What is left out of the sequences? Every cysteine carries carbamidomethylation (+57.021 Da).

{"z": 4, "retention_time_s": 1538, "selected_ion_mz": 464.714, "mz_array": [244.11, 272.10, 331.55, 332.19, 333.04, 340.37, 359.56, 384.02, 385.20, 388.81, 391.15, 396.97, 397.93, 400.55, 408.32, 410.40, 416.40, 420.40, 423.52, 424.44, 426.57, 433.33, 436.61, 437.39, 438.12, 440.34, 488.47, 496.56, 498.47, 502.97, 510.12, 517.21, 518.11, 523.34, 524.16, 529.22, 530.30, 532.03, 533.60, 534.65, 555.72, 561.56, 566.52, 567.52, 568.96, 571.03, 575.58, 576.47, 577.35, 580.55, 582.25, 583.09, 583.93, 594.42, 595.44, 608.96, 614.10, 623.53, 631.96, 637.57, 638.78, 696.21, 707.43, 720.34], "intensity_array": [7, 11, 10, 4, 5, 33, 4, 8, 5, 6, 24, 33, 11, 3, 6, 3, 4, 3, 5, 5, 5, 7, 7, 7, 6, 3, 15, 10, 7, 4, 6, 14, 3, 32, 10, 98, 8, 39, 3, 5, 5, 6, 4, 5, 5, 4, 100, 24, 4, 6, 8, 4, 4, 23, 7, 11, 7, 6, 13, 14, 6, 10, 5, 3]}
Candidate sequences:
1. (-17.03)-QCGHQISACHRDIYK | confident, 99%
Modifications: cyclisation to pyroglutamate on the N-terminus | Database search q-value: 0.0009 | Taxon: Homo sapiens | Precursor neutral mass: 1854.827 Da | Order not shown by the fragments: Q1-C2, G3-H4, C9-K15
What each peak is: 244.11 (a2); 272.10 (b2); 331.55 (y7³⁺); 384.02 (y9³⁺); 496.56 (y7²⁺); 529.22 (y13³⁺); 532.03 (y8²⁺); 575.58 (y9²⁺); 631.96 (y10²⁺); 696.21 (y11²⁺); 707.43 (b6)

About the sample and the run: The material is from Homo sapiens. Affinity-purified serum proteins reduced (DTT), alkylated (iodoacetamide), trypsin-digested in solution, desalted on UltraMicroSpin columns, analysed by LC-MS/MS on an LTQ-Orbitrap Velos Pro. The peptides result from digestion with trypsin. Peptides were fragmented with CID and the spectra were recorded on LTQ Orbitrap Velos. Fragment m/z values are accurate only to about 0.5.